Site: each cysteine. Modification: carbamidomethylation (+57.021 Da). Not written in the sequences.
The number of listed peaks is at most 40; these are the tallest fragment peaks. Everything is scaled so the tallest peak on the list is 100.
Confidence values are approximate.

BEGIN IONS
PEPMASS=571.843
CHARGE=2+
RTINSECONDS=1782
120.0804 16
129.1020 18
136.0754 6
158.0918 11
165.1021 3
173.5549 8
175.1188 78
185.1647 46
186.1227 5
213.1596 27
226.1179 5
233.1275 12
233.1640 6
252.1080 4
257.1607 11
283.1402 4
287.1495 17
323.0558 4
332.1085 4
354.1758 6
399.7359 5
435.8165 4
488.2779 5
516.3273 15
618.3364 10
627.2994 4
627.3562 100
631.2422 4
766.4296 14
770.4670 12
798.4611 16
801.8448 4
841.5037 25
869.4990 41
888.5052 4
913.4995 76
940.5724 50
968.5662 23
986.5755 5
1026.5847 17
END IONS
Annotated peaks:
m/z 175.1188: y1
m/z 627.3562: y6
m/z 213.1596: b2
m/z 516.3273: b4
m/z 798.4611: b7
m/z 399.7359: b7++
m/z 869.4990: b8
m/z 968.5662: b9
m/z 158.0918: y1-NH3
m/z 257.1607: y2-NH3
m/z 766.4296: y7-NH3
m/z 913.4995: y8-NH3
m/z 1026.5847: y9-NH3
m/z 185.1647: a2
m/z 770.4670: a7
m/z 841.5037: a8
m/z 940.5724: a9
m/z 283.1402: int. PNA
m/z 354.1758: int. PNAA
m/z 120.0804: imm(F)
Candidates:
1. VLFRPNAAVR	almost certain, 99%
Modified residues: none
Matched intensity: 82%
Backbone bonds with an ion: 5 of 9
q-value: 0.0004
Order taken from the database: V1-L2, F3-R4, P5-A7

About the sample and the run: The protease here was trypsin. Instrument: Orbitrap Fusion.